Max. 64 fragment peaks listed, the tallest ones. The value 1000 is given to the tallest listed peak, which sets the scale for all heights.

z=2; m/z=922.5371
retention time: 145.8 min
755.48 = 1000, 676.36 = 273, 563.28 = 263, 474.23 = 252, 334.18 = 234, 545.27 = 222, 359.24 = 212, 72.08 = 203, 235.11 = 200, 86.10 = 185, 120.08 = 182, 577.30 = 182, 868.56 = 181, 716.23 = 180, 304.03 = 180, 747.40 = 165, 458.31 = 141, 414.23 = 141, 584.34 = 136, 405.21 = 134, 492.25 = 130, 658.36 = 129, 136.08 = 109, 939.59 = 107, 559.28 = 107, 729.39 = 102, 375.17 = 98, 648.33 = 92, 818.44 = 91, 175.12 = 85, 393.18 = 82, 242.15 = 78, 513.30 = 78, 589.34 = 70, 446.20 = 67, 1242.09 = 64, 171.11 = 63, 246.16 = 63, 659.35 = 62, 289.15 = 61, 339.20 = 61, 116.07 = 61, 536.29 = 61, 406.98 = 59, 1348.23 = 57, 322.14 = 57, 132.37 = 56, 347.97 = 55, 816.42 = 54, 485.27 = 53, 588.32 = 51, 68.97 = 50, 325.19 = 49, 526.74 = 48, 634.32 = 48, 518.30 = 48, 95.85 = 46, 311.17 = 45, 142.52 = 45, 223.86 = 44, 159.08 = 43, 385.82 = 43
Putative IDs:
  YAVASALAASALPSLVLAR (prob. 0.99)
Chemical formula: C84H142N22O24
Calculated monoisotopic mass: 1843.0567 Da
Backbone bonds with an ion: 15 of 18
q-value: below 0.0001
Protein: Large subunit ribosomal protein L4e (CNAG_04762, J9W0B1)
Position in protein: 120-138
Protein's organism: Cryptococcus neoformans
Neutral mass: 1843.060 Da
Identified fragments: immonium V (72.08), immonium L/I (86.10), immonium Y (136.08), internal AS (159.08), internal AV (171.11), y1 (175.12), b2 (235.11), internal AVA (242.15), y2 (246.16), b3 (334.18), y3 (359.24), b4 (405.21), y4 (458.31), b5-H2O (474.23), b5 (492.25), b6-H2O (545.27), b6 (563.28), b7-H2O (658.36), b7 (676.36), b8-H2O (729.39), b8 (747.40), y7 (755.48), b9 (818.44), y8 (868.56), y9 (939.59)

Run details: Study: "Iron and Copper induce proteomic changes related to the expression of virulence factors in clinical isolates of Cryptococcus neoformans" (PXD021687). This one is from Cryptococcus neoformans VNI. Sample details: strain: clinical isolate 2807 (VNI); material: cytoplasmic protein extract of yeast cells; medium: minimal medium. Digestion was done with trypsin. What were the spectra measured on? Q Exactive HF.